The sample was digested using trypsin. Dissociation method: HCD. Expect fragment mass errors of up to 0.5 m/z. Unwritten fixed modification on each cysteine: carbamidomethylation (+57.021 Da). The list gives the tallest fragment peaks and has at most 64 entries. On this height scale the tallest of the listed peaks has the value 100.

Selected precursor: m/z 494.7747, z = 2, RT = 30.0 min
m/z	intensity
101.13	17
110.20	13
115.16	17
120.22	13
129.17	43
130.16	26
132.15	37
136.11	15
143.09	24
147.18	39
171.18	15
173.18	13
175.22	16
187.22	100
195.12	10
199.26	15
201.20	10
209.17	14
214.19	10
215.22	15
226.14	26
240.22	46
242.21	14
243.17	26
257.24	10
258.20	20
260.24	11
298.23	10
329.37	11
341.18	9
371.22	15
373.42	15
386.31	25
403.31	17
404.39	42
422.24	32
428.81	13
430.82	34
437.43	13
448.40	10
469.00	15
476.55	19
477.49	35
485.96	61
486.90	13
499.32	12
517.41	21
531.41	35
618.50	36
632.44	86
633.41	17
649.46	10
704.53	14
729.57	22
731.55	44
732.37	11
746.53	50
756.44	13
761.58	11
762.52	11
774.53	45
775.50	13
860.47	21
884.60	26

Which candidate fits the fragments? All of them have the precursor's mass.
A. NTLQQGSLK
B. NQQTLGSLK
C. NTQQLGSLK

Answer: B, NQQTLGSLK. Tally of matched b and y ions: 6 for A, 11 for B and 6 for C.

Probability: 0.99
Peaks accounted for: 129.17 (y1-18) | 147.18 (y1) | 215.22 (a2) | 226.14 (b2-17) | 243.17 (b2) | 260.24 (y2) | 371.22 (b3) | 386.31 (y4-18) | 404.39 (y4) | 485.96 (p-18^2) | 517.41 (y5) | 618.50 (y6) | 729.57 (b7 or y7-17) | 746.53 (y7)